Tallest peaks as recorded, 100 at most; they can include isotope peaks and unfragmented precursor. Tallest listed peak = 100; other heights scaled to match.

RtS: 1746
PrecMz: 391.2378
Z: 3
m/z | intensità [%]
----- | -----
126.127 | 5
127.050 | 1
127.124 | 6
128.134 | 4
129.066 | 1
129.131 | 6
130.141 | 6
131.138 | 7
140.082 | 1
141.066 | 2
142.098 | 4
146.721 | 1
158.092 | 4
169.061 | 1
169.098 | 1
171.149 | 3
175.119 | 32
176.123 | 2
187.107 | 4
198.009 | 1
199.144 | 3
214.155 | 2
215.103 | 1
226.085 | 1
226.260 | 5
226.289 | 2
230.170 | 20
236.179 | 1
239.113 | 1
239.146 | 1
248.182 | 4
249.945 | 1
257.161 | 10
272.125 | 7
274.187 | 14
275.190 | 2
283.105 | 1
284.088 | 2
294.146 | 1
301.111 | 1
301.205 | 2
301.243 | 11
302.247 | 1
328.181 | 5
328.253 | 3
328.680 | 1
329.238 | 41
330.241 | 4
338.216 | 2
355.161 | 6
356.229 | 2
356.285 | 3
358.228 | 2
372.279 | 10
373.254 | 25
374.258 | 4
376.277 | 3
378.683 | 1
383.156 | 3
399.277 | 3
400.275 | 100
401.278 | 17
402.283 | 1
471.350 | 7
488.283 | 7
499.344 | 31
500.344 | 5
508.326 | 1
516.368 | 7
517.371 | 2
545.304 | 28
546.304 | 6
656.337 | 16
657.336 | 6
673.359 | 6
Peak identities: 126.127 tag reporter, 127.124 tag reporter, 128.134 tag reporter, 129.131 tag reporter, 130.141 tag reporter, 131.138 tag reporter, 158.092 y1-NH3+, 171.149 internal VV-CO, 175.119 y1+, 176.123 y1+ isotope, 187.107 internal DV-CO, 199.144 internal VV, 215.103 internal DV, 230.170 whole tag, 257.161 y2-NH3+, 272.125 internal GDV, 274.187 y2+, 275.190 y2+ isotope, 301.111 internal QGD, 301.243 a1+, 302.247 a1+ isotope, 328.181 y6-H2O++, 328.680 y6-H2O++ isotope, 329.238 b1+, 330.241 b1+ isotope, 356.229 y3-NH3+, 372.279 a2+, 373.254 y3+, 374.258 y3+ isotope, 400.275 b2+, 401.278 b2+ isotope, 402.283 b2+ 2nd isotope, 471.350 a3+, 488.283 y4+, 499.344 b3+, 500.344 b3+ isotope, 545.304 y5+, 546.304 y5+ isotope, 656.337 y6-NH3+, 657.336 y6-NH3+ isotope, 673.359 y6+
Likeliest peptide: [+229.1629]-VAVQGDVVR 99%
Modified residues: a TMT 6/10/11-plex tag on the N-terminus | Theoretical neutral mass: 1170.6924 Da | Mass error: -0.7 ppm | Share of listed intensity explained: 86% | Bonds covered: 8 of 8 | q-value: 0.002 | Source protein: Bifunctional glutamate/proline--tRNA ligase (EPRS1, P07814) | Organism: Homo sapiens | Precursor neutral mass: 1170.692 Da

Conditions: Sample origin: Homo sapiens. Enzyme used for proteolysis: trypsin. Fragmentation by HCD; spectra measured on Orbitrap Fusion.